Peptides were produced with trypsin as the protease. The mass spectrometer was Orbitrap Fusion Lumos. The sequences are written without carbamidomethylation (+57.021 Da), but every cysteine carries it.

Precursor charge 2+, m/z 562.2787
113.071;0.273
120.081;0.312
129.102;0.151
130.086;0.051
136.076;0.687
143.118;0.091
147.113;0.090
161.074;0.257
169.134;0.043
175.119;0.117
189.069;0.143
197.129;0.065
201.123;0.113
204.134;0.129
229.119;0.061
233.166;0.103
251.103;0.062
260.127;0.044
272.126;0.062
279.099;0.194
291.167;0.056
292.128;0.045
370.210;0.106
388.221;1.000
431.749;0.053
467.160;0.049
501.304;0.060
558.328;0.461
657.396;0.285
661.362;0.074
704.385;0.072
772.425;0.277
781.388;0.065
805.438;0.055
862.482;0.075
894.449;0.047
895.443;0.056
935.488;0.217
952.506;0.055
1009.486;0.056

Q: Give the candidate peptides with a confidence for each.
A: GMYN[Deamidated]VGLPSGK
Probability correct: 99%

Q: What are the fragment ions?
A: 147.113: y1, 204.134: y2, 291.167: y3, 388.221: y4, 501.304: y5, 558.328: y6, 657.396: y7, 772.425: y8, 935.488: y9, 189.069: b2, 467.160: b4, 129.102: y1-H2O, 130.086: y1-NH3, 370.210: y4-H2O, 161.074: a2, 251.103: YN[Deamidated]-CO internal, 272.126: N[Deamidated]VG internal, 279.099: YN[Deamidated] internal, 136.076: immonium Y

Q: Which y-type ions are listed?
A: y1, y2, y3, y4, y5, y6, y7, y8 and y9.